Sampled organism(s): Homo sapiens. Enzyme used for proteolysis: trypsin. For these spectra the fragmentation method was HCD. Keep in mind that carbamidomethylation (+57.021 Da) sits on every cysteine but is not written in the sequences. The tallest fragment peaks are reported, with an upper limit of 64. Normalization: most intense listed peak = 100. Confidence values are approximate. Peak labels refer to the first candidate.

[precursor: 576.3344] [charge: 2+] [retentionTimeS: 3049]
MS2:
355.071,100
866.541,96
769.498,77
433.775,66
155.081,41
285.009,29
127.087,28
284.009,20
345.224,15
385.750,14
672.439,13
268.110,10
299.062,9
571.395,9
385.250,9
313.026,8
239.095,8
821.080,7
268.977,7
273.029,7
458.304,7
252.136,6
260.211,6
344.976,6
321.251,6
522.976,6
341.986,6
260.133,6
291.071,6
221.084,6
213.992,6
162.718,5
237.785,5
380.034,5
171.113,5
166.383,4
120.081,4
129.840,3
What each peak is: y3+ (345.224) | y4+ (458.304) | y5+ (571.395) | y6+ (672.439) | y7+ (769.498) | y7++ (385.250) | y8+ (866.541) | y8++ (433.775) | b2+ (155.081) | b3-H2O+ (268.110) | a2+ (127.087) | internal-LG (171.113)
Best candidate: GPMPPTLLGIR
Reliability: 0.99
Runners-up: -
Modifications: none
Calculated mass: 1150.6533 Da
Error: +0.9 ppm
Protein match: Probable G-protein coupled receptor 173 (GPR173, Q9NS66)
Residues: 252-262
Residues whose order the peaks leave open: G1-P2, G9-R11